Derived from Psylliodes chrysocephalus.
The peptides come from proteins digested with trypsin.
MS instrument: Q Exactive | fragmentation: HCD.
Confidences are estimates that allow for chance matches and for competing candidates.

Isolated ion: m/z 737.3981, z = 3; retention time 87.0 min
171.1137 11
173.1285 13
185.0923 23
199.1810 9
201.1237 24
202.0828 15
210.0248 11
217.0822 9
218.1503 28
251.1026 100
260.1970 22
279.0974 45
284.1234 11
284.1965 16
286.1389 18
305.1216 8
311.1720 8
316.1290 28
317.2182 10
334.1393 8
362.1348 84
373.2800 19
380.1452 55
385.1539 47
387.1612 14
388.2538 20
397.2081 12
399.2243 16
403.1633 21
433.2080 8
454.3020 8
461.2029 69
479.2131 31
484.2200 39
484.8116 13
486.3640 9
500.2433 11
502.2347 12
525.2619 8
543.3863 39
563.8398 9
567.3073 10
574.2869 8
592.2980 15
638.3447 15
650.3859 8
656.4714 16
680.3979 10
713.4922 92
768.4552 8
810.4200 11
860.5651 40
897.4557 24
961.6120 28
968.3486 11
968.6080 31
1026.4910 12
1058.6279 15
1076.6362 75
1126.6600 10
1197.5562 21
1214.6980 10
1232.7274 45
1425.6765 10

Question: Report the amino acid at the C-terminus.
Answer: Lysine, symbol K.

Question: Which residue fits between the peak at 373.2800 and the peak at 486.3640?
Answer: Peak-to-peak difference 113.0840; matches leucine or isoleucine (L/I), residue mass 113.0841.

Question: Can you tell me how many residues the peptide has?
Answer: The peptide is 21 residues long.

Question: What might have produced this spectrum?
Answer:
#1 DYTVISNNAGVDTFGLGLLLK 99%

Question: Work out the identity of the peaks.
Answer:
260.1970: y2+
373.2800: y3+
486.3640: y4+
543.3863: y5+
656.4714: y6+
713.4922: y7+
860.5651: y8+
961.6120: y9+
1076.6362: y10+
1232.7274: y12+
279.0974: b2+
380.1452: b3+
479.2131: b4+
592.2980: b5+
1058.6279: y10-H2O+
362.1348: b3-H2O+
461.2029: b4-H2O+
574.2869: b5-H2O+
251.1026: a2+
171.1137: int GL
173.1285: int TV-CO
201.1237: int TV
202.0828: int SN
217.0822: int DT
284.1965: int LGL
387.1612: int SNNA

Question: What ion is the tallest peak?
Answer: m/z: 251.1026 | Ion: a2+ | Description: the first 2 residues (DY), charge 1+, minus CO